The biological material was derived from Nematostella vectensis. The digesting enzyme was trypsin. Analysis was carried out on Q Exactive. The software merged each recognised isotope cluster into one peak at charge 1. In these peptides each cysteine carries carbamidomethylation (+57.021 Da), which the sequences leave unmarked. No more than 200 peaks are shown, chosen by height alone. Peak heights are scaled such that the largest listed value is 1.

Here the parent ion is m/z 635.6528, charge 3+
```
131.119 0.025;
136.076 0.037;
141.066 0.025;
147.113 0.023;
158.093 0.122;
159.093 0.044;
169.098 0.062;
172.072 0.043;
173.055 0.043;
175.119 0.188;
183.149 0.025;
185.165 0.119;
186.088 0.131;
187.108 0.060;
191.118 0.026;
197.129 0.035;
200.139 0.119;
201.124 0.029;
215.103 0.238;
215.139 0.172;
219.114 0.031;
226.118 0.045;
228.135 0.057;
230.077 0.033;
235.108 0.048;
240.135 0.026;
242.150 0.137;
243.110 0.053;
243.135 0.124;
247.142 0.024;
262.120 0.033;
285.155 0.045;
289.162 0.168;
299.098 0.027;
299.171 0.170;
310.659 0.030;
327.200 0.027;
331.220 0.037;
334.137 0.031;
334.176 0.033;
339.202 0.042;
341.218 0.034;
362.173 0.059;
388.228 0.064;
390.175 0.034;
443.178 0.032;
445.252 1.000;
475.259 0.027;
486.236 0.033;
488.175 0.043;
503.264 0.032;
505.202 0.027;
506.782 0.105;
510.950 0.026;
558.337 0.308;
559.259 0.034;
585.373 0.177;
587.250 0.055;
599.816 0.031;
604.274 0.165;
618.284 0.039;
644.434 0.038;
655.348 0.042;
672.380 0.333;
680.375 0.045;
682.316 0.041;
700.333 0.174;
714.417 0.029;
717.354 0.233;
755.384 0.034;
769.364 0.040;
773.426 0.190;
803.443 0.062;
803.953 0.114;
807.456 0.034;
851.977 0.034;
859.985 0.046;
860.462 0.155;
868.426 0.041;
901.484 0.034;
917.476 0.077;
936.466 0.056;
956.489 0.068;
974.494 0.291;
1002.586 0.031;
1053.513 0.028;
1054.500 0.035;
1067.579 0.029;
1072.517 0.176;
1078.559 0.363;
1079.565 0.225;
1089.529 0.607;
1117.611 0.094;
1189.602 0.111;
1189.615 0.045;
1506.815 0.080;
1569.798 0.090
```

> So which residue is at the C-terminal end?
R, that is, arginine.

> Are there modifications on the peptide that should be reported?
Negative.

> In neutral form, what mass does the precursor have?
Computed: 1903.937 Da. Method: (m/z − 1.00728) × 3.

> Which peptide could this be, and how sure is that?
{"VDFAGNIVDGGSTNLGVNR": 0.99}

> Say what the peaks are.
mz,ion
158.093,y1-NH3
172.072,internal-GN
173.055,internal-DG
175.119,y1
187.108,a2
191.118,internal-FA-CO
200.139,internal-NI-CO
215.103,b2
219.114,internal-FA
228.135,internal-NI
230.077,internal-DGG
243.110,internal-AGN
285.155,internal-GNI
289.162,y2
327.200,internal-NIV
334.137,internal-DFA
334.176,a3
362.173,b3
388.228,y3
390.175,internal-FAGN
445.252,y4
558.337,y5
587.250,b6-NH3
604.274,b6
655.348,y6-NH3
672.380,y6
700.333,b7-NH3
717.354,b7
773.426,y7
860.462,y8
917.476,y9
956.489,y10-H2O
974.494,y10
1072.517,y11-NH3
1089.529,y11

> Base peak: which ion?
The peak at m/z 445.252 belongs to y4, i.e. the last 4 residues (GVNR), charge 1+.

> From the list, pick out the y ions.
y1, y2, y3, y4, y5, y6, y7, y8, y9, y10 and y11.

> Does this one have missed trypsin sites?
Missed sites: 0.